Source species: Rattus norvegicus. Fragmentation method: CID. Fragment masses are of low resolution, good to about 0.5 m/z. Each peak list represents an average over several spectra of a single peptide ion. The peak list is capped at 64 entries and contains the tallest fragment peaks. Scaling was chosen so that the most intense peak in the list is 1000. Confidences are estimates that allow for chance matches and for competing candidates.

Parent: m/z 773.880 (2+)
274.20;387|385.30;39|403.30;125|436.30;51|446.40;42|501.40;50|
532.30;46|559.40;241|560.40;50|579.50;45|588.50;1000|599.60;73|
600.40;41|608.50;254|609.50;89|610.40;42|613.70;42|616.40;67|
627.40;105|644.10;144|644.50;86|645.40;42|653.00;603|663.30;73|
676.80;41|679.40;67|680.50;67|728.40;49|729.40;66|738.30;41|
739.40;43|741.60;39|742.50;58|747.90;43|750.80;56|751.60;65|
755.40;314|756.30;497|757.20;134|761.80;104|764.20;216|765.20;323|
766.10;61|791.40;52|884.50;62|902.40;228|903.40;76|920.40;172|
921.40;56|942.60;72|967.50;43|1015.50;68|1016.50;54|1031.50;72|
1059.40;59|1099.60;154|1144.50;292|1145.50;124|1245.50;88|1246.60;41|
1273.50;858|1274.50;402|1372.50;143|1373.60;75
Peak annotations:
274.20 → y2
385.30 → y3-H2O
403.30 → y3
532.30 → y4
588.50 → y9++
627.40 → b5
653.00 → y10++
663.30 → y5
728.40 → a6
738.30 → b6-H2O
739.40 → b6-NH3
756.30 → b6
757.20 → b6 isotope
765.20 → precursor-H2O++
791.40 → y6
884.50 → b7
902.40 → y7-H2O
920.40 → y7
921.40 → y7 isotope
1015.50 → b8
1016.50 → b8 isotope
1059.40 → y8-NH3
1144.50 → b9
1145.50 → b9 isotope
1245.50 → a10
1273.50 → b10
1274.50 → b10 isotope
1372.50 → b11
1373.60 → b11 isotope
Peptide: LEEVREQMEEVR - 99%
Formula: C63H107N19O24S
Calculated monoisotopic mass: 1545.7457 Da
Matched intensity: 67%
Protein: Apolipoprotein E (Apoe, P02650)
Residues: 239-250
Organism: Rattus norvegicus
Order not fixed by the main ion series: L1-E2, V4-R5